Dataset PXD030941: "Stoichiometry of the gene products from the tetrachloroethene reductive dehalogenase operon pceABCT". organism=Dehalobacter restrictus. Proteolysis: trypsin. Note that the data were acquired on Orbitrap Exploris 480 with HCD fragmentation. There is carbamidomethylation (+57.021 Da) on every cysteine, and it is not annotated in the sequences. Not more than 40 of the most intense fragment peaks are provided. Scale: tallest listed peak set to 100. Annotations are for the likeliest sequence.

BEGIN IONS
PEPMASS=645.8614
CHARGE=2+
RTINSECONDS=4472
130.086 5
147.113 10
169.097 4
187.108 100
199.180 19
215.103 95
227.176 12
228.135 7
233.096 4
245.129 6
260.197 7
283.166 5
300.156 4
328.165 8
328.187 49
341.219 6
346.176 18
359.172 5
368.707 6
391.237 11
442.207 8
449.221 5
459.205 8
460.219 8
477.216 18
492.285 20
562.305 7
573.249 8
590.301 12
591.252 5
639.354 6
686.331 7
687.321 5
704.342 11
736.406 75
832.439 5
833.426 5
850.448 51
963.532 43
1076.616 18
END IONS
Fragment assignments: 147.113: y1+ +K, 260.197: y2+ +I, 391.237: y3+ +M, 492.285: y4+ +T, 639.354: y5+ +F, 736.406: y6+ +P, 368.707: y6++, 850.448: y7+ +N, 963.532: y8+ +L, 1076.616: y9+ +I, 215.103: b2+ +DV, 328.187: b3+ +I, 130.086: y1-NH3+, 832.439: y7-H2O+, 833.426: y7-NH3+, 187.108: a2+, 199.180: internal-IL-CO, 227.176: internal-IL, 228.135: internal-LN, 233.096: internal-TM, 245.129: internal-PF, 328.165: internal-PFT-H2O, 341.219: internal-ILN, 346.176: internal-PFT, 359.172: internal-NPF, 460.219: internal-NPFT, 477.216: internal-PFTM, 590.301: internal-PFTMI
Putative IDs: {"DVILNPFTMIK": "99%"}
PTMs: none; Chemical formula: C60H99N13O16S; Calculated mass: 1289.7053 Da; Intensity explained: 89%; Bonds covered: 9 of 10; Source protein: Bifunctional protein GlmU (glmU, A0A857DGH1); Taxon: Dehalobacter restrictus; Precursor neutral mass: 1289.708 Da; Residues the ladder does not order: D1-V2